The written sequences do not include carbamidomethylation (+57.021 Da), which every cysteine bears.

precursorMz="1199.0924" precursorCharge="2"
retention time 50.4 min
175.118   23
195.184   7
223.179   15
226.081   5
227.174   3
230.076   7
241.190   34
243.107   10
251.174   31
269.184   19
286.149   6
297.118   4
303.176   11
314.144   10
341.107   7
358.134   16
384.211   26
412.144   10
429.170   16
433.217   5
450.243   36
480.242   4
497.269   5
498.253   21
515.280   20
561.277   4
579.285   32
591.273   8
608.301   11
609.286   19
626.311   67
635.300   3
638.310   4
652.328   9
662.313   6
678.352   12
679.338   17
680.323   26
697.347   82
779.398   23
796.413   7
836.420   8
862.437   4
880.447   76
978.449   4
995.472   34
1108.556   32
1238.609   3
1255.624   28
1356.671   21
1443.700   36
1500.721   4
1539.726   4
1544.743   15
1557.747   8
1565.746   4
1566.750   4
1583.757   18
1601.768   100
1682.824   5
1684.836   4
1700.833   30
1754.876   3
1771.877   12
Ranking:
  (ac)-ILDNQAVGTSTFLDTTVEFQR (prob. 0.55)
Annotated peaks:
175.118   23 (y(1))
195.184   7 (?)
223.179   15 (?)
226.081   5 (?)
227.174   3 (?)
230.076   7 (int(DN))
241.190   34 (a(2))
243.107   10 (int(NQ))
251.174   31 (b(2)-H2O)
269.184   19 (b(2))
286.149   6 (y(2)-NH3)
297.118   4 (?)
303.176   11 (y(2))
314.144   10 (int(NQA))
341.107   7 (?)
358.134   16 (int(DNQ))
384.211   26 (b(3))
412.144   10 (?)
429.170   16 (int(DNQA))
433.217   5 (y(3)-NH3)
450.243   36 (y(3))
480.242   4 (b(4)-H2O)
497.269   5 (?)
498.253   21 (b(4))
515.280   20 (?)
561.277   4 (y(4)-H2O)
579.285   32 (y(4))
591.273   8 (?)
608.301   11 (b(5)-H2O)
609.286   19 (b(5)-NH3)
626.311   67 (b(5))
635.300   3 (?)
638.310   4 (?)
652.328   9 (?)
662.313   6 (?)
678.352   12 (y(5))
679.338   17 (b(6)-H2O)
680.323   26 (b(6)-NH3)
697.347   82 (b(6))
779.398   23 (y(6))
796.413   7 (b(7))
836.420   8 (?)
862.437   4 (y(7)-H2O)
880.447   76 (y(7))
978.449   4 (y(8)-NH3)
995.472   34 (y(8))
1108.556   32 (y(9))
1238.609   3 (?)
1255.624   28 (y(10))
1356.671   21 (y(11))
1443.700   36 (y(12))
1500.721   4 (b(14)-NH3)
1539.726   4 (?)
1544.743   15 (y(13))
1557.747   8 (?)
1565.746   4 (?)
1566.750   4 (?)
1583.757   18 (y(14)-H2O)
1601.768   100 (y(14))
1682.824   5 (y(15)-H2O)
1684.836   4 (?)
1700.833   30 (y(15))
1754.876   3 (?)
1771.877   12 (y(16))

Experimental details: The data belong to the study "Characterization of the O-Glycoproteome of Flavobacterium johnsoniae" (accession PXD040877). The biological material was derived from Flavobacterium johnsoniae UW101. Conditions of this sample: strain: UW101; material: soluble fraction; extract: SDS-PAGE gel bands, trypsin digest. The proteins were cleaved with trypsin. Source instrument: Orbitrap Fusion Lumos.